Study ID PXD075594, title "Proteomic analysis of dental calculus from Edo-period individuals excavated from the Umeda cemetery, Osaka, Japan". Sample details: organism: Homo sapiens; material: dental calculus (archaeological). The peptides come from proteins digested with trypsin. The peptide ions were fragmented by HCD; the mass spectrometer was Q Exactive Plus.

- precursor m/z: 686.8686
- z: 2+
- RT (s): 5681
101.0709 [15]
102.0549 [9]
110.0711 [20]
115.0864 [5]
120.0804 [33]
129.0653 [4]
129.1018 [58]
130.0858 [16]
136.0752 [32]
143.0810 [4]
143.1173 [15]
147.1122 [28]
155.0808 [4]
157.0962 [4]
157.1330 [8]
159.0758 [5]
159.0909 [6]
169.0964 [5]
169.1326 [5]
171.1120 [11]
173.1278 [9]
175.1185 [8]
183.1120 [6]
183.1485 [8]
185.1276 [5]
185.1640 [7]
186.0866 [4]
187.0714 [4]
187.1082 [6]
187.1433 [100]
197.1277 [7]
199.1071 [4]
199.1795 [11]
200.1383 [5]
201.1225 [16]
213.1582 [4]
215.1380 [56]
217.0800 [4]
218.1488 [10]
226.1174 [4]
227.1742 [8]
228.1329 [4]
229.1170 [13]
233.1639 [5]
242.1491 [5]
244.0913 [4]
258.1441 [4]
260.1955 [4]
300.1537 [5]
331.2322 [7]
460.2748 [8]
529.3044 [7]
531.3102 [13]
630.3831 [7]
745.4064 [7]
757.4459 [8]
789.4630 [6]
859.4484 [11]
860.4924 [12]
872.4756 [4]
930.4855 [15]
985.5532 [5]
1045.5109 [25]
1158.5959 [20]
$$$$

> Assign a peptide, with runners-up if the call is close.
TLLDANDVAELAK
Certainty: confident

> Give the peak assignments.
- 147.11: y1
- 218.15: y2
- 331.23: y3
- 460.27: y4
- 531.31: y5
- 630.38: y6
- 745.41: y7
- 859.45: y8
- 930.49: y9
- 1045.51: y10
- 1158.60: y11
- 215.14: b2
- 129.10: y1-H2O
- 130.09: y1-NH3
- 200.14: y2-H2O
- 201.12: y2-NH3
- 197.13: b2-H2O
- 187.14: a2
- 143.12: int. VA-CO
- 157.13: int. LA-CO
- 159.08: int. DA-CO
- 171.11: int. VA
- 185.13: int. LA
- 186.09: int. AN
- 187.07: int. DA
- 199.18: int. LL-CO
- 227.17: int. LL
- 229.12: int. LD
- 300.15: int. LDA
- 102.05: imm. E

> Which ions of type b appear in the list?
b2.

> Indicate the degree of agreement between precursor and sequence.
Referenced to the computed m/z of 686.8696, the error is -1.4 ppm.

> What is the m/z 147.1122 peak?
That peak, m/z 147.1122, is y1: the last residue (K), charge 1+.